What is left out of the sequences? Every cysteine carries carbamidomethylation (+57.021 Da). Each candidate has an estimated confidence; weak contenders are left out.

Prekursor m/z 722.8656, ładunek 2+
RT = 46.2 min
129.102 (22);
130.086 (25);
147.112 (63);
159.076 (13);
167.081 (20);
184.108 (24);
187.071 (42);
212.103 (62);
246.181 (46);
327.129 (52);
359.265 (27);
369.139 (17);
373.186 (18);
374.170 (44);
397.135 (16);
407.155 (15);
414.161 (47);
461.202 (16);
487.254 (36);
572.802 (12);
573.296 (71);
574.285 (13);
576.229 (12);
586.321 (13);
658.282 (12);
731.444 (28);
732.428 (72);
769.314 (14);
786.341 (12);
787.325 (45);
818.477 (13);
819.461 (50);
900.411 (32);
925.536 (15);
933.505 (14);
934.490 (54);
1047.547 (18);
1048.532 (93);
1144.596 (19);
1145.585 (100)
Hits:
* ADIPNDSPFQ[Deamidated]IVK	tentative
* ADIPN[Deamidated]DSPFQIVK	tentative
The peaks do not settle the modification site.
Protein match: Arginase-1 (ARG1, P05089)
Neutral mass: 1443.717 Da
Annotated peaks under the best match: y10 (1145.585), y9 (1048.532), y6 (732.428), y10 2+ (573.296), y1 (147.112), int(PN) (212.103), y8 (934.490), int(PND) (327.129), y7 (819.461), int(PNDS) (414.161), y2 (246.181), int(PFQ[Deamidated]) (374.170), b2 (187.071), int(PFQ[Deamidated]I) (487.254), y3 (359.265), y1-NH3 (130.086), int(PN-CO) (184.108), y1-H2O (129.102), int(SPFQ[Deamidated]) (461.202), int(PFQ[Deamidated]IV) (586.321), a2 (159.076), int(PNDSPF) (658.282)

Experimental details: Origin (species): Homo sapiens. Fragmentation type: HCD.